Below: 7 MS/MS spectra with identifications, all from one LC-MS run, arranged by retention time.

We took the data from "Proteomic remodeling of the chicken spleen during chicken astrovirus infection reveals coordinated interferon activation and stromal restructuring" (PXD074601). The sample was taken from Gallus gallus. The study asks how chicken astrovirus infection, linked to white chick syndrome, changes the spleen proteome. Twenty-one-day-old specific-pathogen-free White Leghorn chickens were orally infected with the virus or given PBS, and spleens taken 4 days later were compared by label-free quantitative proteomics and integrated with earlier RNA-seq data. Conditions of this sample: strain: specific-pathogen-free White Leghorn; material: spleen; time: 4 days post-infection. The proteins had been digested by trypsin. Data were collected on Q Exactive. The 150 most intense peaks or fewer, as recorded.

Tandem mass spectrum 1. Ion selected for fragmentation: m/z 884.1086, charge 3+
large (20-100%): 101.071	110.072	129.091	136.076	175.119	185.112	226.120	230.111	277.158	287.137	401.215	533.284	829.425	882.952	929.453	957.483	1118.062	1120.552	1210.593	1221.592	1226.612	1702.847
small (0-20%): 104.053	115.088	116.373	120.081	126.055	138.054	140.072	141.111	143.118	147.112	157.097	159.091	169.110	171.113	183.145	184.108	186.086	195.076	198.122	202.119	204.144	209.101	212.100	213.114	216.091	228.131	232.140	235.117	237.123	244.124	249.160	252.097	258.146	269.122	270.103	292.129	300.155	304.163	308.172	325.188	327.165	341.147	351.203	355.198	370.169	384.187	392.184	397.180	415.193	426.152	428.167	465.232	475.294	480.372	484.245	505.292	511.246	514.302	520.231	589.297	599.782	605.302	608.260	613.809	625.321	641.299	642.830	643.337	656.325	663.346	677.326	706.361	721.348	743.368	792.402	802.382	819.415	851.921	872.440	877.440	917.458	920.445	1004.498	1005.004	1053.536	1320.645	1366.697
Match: QTGQPQVAHPGDIVTYQWEIPER selected as M+1
P(correct): 0.99
Calculated mass: 2648.2983 Da
Bonds covered: 15 of 22
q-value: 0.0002
Protein: Ceruloplasmin (HEPH, A0A8V0YZM3)
Position in protein: 856-878
Matched peaks: [(1118.062, "y19^2"), (1702.847, "y14"), (136.076, "imm(Y)"), (110.072, "imm(H)"), (957.483, "y7"), (401.215, "y3"), (829.425, "y6"), (1221.592, "y9"), (287.137, "b3"), (533.284, "int. PQVAH"), (1120.552, "y8"), (226.120, "int. QP"), (175.119, "y1"), (929.453, "b9-H2O"), (230.111, "b2"), (101.071, "a1"), (1210.593, "y21^2"), (514.302, "y4"), (186.086, "int. GQ"), (851.921, "y14^2"), (1320.645, "y10"), (599.782, "b12-H2O^2"), (397.180, "b4-H2O"), (643.337, "y5"), (202.119, "a2"), (792.402, "b8-H2O"), (269.122, "b3-H2O"), (171.113, "int. VA"), (159.091, "imm(W)"), (325.188, "int. PQV"), (212.100, "b2-H2O"), (920.445, "y15^2"), (384.187, "y3-NH3"), (308.172, "int. VAH"), (415.193, "b4"), (143.118, "int. VA-CO"), (656.325, "b13-H2O^2"), (270.103, "b3-NH3"), (292.129, "int. YQ"), (304.163, "y2"), (706.361, "b14-NH3^2"), (465.232, "b9-H2O^2"), (625.321, "y5-H2O")]

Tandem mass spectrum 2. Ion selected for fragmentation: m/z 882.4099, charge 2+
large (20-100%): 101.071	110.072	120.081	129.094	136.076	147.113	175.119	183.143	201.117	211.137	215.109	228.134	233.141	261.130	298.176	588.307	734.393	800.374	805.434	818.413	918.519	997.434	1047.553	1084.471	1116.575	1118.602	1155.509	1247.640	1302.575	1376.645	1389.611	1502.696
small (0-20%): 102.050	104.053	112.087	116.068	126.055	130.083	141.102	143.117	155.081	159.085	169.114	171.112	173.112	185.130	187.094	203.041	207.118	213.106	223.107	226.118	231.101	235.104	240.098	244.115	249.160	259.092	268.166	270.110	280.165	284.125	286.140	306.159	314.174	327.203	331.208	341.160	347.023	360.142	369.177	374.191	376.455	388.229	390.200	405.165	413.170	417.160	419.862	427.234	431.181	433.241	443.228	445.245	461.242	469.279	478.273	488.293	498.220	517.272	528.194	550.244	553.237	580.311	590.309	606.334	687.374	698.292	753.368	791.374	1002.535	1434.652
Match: YPLSFASDEYQGVMR selected as M+1
P(correct): 0.99
Calculated mass: 1761.8032 Da
Bonds covered: 11 of 14
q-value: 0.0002
Protein: N-acetylgalactosamine-6-sulfatase (GALNS, A0A8V0XWJ8)
Position in protein: 443-457
Matched peaks: [(1389.611, "y12"), (1155.509, "y10"), (136.076, "imm(Y)"), (1084.471, "y9"), (1302.575, "y11"), (175.119, "y1"), (1502.696, "y13"), (120.081, "imm(F)"), (997.434, "y8"), (298.176, "int. PLS"), (800.374, "y14^2"), (101.071, "imm(Q)"), (753.368, "y6"), (461.242, "b4"), (280.165, "int. PLS-H2O"), (791.374, "y14-H2O^2"), (443.228, "b4-H2O"), (590.309, "y5"), (104.053, "imm(M)"), (306.159, "y2"), (433.241, "a4"), (445.245, "int. PLSF"), (112.087, "imm(R-NH3)")]

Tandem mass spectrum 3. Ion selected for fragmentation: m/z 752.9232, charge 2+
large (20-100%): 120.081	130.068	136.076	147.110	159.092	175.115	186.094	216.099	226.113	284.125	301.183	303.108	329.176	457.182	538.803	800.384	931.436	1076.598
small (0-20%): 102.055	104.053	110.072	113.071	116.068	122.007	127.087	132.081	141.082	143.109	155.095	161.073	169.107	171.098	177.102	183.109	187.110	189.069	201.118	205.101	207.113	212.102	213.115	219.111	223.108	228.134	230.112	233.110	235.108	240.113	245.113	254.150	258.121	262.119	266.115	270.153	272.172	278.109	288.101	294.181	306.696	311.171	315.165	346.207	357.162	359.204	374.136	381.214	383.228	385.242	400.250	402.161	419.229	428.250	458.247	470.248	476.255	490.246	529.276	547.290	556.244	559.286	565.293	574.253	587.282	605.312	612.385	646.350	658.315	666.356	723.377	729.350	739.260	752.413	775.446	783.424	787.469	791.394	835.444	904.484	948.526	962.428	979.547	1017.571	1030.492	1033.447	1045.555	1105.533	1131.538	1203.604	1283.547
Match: SGALVPPVSLSTTFK selected as M+1
P(correct): 0.85
Calculated mass: 1502.8344 Da
Bonds covered: 5 of 14
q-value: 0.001
Protein: Cystathionine gamma-lyase (CTH, E1BYF1)
Position in protein: 28-42
Matched peaks: [(1076.598, "y10"), (216.099, "b3"), (120.081, "imm(F)"), (538.803, "y10^2"), (979.547, "y9"), (783.424, "y7"), (428.250, "b5"), (294.181, "y2"), (311.171, "b4-H2O"), (381.214, "int. PPVS"), (565.293, "y5-H2O")]

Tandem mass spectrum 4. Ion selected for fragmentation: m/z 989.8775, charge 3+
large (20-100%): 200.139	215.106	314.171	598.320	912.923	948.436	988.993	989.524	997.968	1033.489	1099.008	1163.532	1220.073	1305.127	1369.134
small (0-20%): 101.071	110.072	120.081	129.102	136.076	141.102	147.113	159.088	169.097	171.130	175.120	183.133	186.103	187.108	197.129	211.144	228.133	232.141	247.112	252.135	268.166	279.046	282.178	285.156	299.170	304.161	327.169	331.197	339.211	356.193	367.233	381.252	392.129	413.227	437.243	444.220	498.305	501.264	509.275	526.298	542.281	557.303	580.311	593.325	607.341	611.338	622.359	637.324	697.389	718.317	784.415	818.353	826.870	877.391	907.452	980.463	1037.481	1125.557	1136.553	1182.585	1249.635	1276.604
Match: DVVVEPAVVPEPIAVESPIAAVSVPPQEK selected as M+2
P(correct): 0.90
Calculated mass: 2964.6060 Da
Bonds covered: 8 of 28
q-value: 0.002
Matched peaks: [(598.320, "y5"), (314.171, "b3"), (215.106, "b2"), (101.071, "imm(Q)"), (784.415, "y7"), (187.108, "a2"), (129.102, "y1-H2O"), (542.281, "b5"), (147.113, "y1"), (501.264, "y4"), (697.389, "y6"), (580.311, "y5-H2O")]

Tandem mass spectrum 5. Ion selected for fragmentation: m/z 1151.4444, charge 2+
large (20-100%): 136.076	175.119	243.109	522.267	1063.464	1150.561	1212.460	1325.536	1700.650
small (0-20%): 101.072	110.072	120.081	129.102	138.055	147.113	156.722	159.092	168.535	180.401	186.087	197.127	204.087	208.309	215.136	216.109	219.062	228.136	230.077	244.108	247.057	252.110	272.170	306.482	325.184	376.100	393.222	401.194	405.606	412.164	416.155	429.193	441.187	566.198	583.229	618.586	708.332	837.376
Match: GQGWGDPC(+45.99)ELC(+45.99)PEEADEAFR selected as M+1
P(correct): 0.99
Calculated mass: 2299.8643 Da
Bonds covered: 12 of 19
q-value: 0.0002
Protein: Fibrillin-1 (FBN1, A0A8V0ZDK1)
Position in protein: 2087-2106
Matched peaks: [(1700.650, "y14"), (1063.464, "y9"), (1212.460, "y10"), (522.267, "y4"), (1325.536, "y11"), (243.109, "b3"), (175.119, "y1"), (159.092, "imm(W)"), (186.087, "b2"), (120.081, "imm(F)"), (244.108, "int. GW"), (837.376, "y7"), (376.100, "int. PC(+45.99)E"), (583.229, "b6-H2O"), (708.332, "y6"), (247.057, "int. PC(+45.99)"), (401.194, "a4"), (219.062, "int. PC(+45.99)-CO"), (416.155, "int. GWGD"), (393.222, "y3"), (429.193, "b4"), (412.164, "b4-NH3"), (101.072, "imm(Q)")]

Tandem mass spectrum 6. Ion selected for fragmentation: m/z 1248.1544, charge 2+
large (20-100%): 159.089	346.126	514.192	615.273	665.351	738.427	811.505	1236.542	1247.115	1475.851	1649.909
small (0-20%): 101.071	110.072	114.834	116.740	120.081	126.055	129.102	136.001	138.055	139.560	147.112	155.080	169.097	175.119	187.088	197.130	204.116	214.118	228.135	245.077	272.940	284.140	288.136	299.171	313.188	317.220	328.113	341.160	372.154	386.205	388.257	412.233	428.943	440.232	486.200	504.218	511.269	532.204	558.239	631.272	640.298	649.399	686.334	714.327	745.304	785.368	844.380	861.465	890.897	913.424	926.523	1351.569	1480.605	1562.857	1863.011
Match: DETWVNVSSPPLLEDPVLNAIGK selected as M+2
P(correct): 0.99
Calculated mass: 2492.2799 Da
Bonds covered: 13 of 22
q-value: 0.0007
Protein: Aldo-keto reductase family 1 member D1 (AKR1D1, A0A8V0YLK1)
Position in protein: 278-300
Matched peaks: [(1475.851, "y14"), (811.505, "y8"), (1649.909, "y16"), (514.192, "b4-H2O"), (346.126, "b3"), (665.351, "int. PPLLED"), (738.427, "y14^2"), (1562.857, "y15"), (631.272, "b5"), (129.102, "y1-H2O"), (1863.011, "y18"), (532.204, "b4"), (313.188, "int. VNV"), (844.380, "b7"), (926.523, "y9"), (328.113, "b3-H2O"), (317.220, "y3"), (288.136, "int. TW"), (245.077, "b2"), (214.118, "int. VN"), (388.257, "y4"), (299.171, "int. LNA"), (745.304, "b6"), (147.112, "y1"), (228.135, "int. LN"), (197.130, "int. PV")]

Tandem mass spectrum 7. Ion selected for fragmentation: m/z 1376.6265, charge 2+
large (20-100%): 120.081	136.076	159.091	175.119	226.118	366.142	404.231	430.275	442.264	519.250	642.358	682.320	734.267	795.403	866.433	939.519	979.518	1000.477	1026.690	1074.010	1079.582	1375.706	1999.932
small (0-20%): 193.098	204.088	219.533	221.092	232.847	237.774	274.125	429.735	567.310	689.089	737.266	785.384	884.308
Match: GYGDSSGQPSESGFTTDVLALYDWAK selected as M+1
P(correct): 0.90
Calculated mass: 2750.2348 Da
Bonds covered: 8 of 25
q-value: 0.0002
Protein: Abhydrolase domain containing 12B (ABHD12B, A0A8V0ZB68)
Position in protein: 199-224
Matched peaks: [(1999.932, "y18"), (682.320, "y5"), (1000.477, "y18^2"), (519.250, "y4"), (866.433, "y7"), (979.518, "y8"), (795.403, "y6"), (734.267, "b8-H2O"), (136.076, "imm(Y)"), (120.081, "imm(F)"), (404.231, "y3"), (159.091, "imm(W)"), (226.118, "int. QP"), (221.092, "b2"), (193.098, "a2")]